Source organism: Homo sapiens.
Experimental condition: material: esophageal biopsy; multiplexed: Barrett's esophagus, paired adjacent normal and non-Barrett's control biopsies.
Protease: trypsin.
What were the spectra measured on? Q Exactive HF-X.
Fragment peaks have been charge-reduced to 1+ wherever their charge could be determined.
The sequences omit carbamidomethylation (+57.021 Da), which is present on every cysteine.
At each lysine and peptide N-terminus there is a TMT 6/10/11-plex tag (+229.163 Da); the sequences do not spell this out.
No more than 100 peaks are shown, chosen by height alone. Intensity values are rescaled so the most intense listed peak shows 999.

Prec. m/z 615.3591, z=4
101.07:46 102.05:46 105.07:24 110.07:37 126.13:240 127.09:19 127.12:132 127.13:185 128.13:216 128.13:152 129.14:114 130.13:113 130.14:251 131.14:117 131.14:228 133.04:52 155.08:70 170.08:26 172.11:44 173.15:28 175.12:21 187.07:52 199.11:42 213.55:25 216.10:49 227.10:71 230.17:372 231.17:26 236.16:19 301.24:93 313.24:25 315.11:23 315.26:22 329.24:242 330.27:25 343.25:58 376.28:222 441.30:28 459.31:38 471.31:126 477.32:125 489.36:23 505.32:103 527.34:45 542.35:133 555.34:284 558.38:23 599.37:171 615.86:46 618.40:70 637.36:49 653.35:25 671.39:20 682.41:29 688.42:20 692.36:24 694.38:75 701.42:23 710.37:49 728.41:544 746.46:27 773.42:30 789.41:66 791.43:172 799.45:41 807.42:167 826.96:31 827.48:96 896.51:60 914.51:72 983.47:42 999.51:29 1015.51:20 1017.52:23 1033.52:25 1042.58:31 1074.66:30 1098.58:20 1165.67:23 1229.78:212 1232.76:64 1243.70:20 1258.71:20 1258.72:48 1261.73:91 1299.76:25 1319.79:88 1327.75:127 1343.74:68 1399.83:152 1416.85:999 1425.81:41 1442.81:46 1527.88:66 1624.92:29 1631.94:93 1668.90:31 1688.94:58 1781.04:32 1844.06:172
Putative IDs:
1. IQAGEVSQPSKEQLEK [99%]
PTMs: only the fixed ones
Formula: C99[13C]12H187N24[15N]3O34
Backbone bonds with an ion: 14 of 15
Species: Homo sapiens
Stretches of unproven order: K11-E12
Labelled peaks: 1416.85 = y8, 728.41 = b5, 230.17 = whole tag, 130.14 = tag reporter, 126.13 = tag reporter, 131.14 = tag reporter, 376.28 = y1, 128.13 = tag reporter, 127.13 = tag reporter, 599.37 = b4, 128.13 = tag reporter, 1399.83 = y8-NH3, 542.35 = b3, 127.12 = tag reporter, 471.31 = b2, 131.14 = tag reporter, 129.14 = tag reporter, 130.13 = tag reporter, 505.32 = y2, 827.48 = b6, 1631.94 = y10, 1319.79 = y7, 914.51 = b7, 618.40 = y3, 1527.88 = y9-NH3, 1232.76 = y6, 896.51 = b7-H2O, 343.25 = b1, 187.07 = int(GE), 216.10 = int(SQ), 102.05 = immonium E, 101.07 = immonium Q, 799.45 = int(PSKEQ), 1042.58 = b8, 746.46 = y4, 231.17 = whole tag isotope, 315.26 = a1, 671.39 = int(PSKE)